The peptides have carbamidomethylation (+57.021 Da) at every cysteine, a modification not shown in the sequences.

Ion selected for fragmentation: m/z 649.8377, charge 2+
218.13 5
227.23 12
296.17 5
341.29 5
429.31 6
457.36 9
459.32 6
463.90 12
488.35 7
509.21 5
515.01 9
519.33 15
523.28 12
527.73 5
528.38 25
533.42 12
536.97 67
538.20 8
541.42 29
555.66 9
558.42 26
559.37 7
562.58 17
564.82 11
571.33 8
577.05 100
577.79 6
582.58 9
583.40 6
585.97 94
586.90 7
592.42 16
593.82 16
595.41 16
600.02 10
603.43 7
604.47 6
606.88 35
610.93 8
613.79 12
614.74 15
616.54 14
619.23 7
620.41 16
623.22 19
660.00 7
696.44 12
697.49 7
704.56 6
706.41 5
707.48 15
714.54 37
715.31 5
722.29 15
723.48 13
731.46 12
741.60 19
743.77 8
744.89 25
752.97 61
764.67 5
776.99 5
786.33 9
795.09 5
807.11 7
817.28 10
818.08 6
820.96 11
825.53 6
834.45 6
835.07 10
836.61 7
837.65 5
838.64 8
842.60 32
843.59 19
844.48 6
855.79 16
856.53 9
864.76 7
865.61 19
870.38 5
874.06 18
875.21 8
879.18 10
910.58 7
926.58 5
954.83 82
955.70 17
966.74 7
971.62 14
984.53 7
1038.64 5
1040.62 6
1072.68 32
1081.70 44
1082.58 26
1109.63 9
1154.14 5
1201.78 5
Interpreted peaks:
m/z 218.13: y2
m/z 558.42: y5
m/z 714.54: y6
m/z 842.60: y7
m/z 971.62: y8
m/z 1072.68: y9
m/z 536.97: y9 2+
m/z 1201.78: y10
m/z 227.23: b2
m/z 457.36: b4
m/z 741.60: b6
m/z 838.64: b7
m/z 966.74: b8
m/z 1081.70: b9
m/z 577.05: b10 2+
m/z 825.53: y7-NH3
m/z 429.31: a4
m/z 541.42: y5-NH3 or b9 2+
m/z 559.37: y5 isotope
m/z 843.59: y7 isotope
m/z 1082.58: b9 isotope
Candidate: PETEKRPQDAK
Estimated confidence: secure
Formula: C54H91N17O20; Calculated monoisotopic mass: 1297.6626 Da; Mass error: -1.4 ppm; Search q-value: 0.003; Organism: Homo sapiens; Stretches of unproven order: none

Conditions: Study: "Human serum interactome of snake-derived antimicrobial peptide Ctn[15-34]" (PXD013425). organism=Homo sapiens. Cleaved with trypsin. Peptides were fragmented with CID and the spectra were recorded on LTQ Orbitrap Velos. The fragment scans are low resolution (about ±0.5 m/z).